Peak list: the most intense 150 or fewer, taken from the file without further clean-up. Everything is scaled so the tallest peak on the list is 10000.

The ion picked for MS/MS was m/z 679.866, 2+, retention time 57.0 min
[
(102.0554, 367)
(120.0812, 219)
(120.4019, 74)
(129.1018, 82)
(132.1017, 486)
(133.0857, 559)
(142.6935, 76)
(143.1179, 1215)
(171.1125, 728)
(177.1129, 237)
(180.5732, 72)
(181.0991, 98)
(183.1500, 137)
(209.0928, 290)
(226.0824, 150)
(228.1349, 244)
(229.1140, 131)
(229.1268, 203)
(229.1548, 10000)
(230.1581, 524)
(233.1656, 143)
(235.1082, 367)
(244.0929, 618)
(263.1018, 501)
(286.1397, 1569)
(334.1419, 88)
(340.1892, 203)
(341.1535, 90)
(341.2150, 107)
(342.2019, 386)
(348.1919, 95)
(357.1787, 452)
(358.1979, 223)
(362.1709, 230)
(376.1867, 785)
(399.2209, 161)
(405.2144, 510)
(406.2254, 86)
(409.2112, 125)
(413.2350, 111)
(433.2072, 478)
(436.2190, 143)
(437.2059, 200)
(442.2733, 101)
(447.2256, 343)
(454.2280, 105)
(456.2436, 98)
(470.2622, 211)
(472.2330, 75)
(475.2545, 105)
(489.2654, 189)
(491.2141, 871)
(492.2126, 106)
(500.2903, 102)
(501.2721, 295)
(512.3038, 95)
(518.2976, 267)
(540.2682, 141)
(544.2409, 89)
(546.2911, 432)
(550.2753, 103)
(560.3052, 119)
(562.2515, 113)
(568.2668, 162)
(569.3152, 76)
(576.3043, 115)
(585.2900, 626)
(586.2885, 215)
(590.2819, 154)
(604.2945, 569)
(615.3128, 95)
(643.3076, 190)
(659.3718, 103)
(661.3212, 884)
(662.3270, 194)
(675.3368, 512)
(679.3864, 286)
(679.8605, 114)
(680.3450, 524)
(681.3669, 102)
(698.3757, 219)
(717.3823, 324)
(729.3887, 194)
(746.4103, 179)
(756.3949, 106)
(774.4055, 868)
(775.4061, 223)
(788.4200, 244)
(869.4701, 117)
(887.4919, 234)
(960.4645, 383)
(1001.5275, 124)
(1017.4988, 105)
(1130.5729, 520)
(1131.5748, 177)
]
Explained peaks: y2 at 229.1548 | b3 at 286.1397 | a2 at 143.1179 | b6 at 661.3212 | internal DFLD at 491.2141 | b7 at 774.4055 | internal DFL at 376.1867 | b2 at 171.1125 | internal NE at 244.0929 | y2 13C at 230.1581 | b10 at 1130.5729 | a4 at 405.2144 | internal DF at 263.1018 | y1 at 132.1017 | b4 at 433.2072 | internal LNE at 357.1787 | b5 at 546.2911 | internal LDL at 342.2019 | imm. E at 102.0554 | internal DF-CO at 235.1082 | a5 at 518.2976 | internal LN at 228.1349 | b8 at 887.4919 | internal VDF at 362.1709 | b7 13C at 775.4061 | y3 at 358.1979 | imm. F at 120.0812 | internal LLNE at 470.2622 | y3-H2O at 340.1892 | b6 13C at 662.3270 | b6-H2O at 643.3076 | a7 at 746.4103 | b10 13C at 1131.5748 | internal NE-H2O at 226.0824 | b9 at 1001.5275 | b8-H2O at 869.4701 | p(2+) at 679.8605 | internal DFLD 13C at 492.2126 | b7-H2O at 756.3949 | internal VDFL at 475.2545 | y4-H2O at 454.2280 | internal DLLN at 456.2436
Peptide candidates:
  AVDFLDLLNEPL: 0.99
Molecular formula: C63H99N13O20
Theoretical neutral mass: 1357.7129 Da
Share of listed intensity explained: 72%
Backbone bonds with an ion: 10 of 11
Neutral mass: 1357.717 Da
Termini: one end was not made by the enzyme
Residues whose order the peaks leave open: A1-V2

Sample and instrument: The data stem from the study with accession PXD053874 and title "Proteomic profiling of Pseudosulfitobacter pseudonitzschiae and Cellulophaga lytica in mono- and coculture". The study covers Cellulophaga lytica and Pseudosulfitobacter pseudonitzschiae. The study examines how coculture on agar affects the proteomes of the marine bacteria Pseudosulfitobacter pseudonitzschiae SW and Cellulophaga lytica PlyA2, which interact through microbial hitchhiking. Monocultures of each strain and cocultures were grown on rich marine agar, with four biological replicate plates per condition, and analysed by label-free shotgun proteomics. The sample: material: cells from agar colonies; medium: RMAR agar (1.2% agar). Digestion: trypsin. For these measurements the instrument was Orbitrap Exploris 480 and fragmentation was done by HCD.